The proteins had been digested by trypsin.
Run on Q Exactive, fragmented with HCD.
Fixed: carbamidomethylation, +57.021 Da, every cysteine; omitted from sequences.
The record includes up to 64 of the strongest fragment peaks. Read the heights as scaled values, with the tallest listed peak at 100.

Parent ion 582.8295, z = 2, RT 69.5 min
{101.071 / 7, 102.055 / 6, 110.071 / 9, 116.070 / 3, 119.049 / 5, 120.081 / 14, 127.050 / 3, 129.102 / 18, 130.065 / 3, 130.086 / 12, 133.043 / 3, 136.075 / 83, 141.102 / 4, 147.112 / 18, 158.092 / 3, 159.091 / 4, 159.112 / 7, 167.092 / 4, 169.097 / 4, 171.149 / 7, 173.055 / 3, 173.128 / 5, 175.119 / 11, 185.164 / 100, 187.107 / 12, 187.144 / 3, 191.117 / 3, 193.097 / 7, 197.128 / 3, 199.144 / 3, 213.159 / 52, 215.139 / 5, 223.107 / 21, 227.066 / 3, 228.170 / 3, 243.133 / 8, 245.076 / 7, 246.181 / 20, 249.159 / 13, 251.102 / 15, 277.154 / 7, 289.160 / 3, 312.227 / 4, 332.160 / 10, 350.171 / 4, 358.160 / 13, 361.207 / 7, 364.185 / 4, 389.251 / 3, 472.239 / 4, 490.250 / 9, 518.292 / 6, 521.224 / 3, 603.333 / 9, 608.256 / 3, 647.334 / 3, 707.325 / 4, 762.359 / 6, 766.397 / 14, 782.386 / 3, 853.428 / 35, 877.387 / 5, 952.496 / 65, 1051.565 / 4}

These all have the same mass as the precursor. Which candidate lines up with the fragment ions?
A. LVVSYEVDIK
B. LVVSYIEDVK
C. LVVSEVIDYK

Chosen: B (LVVSYIEDVK). Matched b and y ions stand at 8 for A, 11 for B and 7 for C.

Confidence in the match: very high
Peak assignments:
- immonium E, 102.06
- y1-H2O+, 129.10
- y1-NH3+, 130.09
- immonium Y, 136.08
- y1+, 147.11
- internal-VS-CO, 159.11
- internal-VS-H2O, 169.10
- internal-VV-CO, 171.15
- a2+, 185.16
- internal-VS, 187.11
- internal-VV, 199.14
- b2+, 213.16
- internal-IE-CO, 215.14
- internal-SY-CO, 223.11
- internal-ED-H2O, 227.07
- y2-H2O+, 228.17
- internal-IE, 243.13
- internal-ED, 245.08
- y2+, 246.18
- internal-YI-CO, 249.16
- internal-SY, 251.10
- internal-YI, 277.15
- b3+, 312.23
- internal-VSY-H2O, 332.16
- internal-VSY, 350.17
- internal-IED, 358.16
- y3+, 361.21
- internal-SYI, 364.19
- y4-H2O+, 472.24
- y4+, 490.25
- internal-YIED, 521.22
- y5+, 603.33
- y6+, 766.40
- y7+, 853.43
- y8+, 952.50
- y9+, 1051.57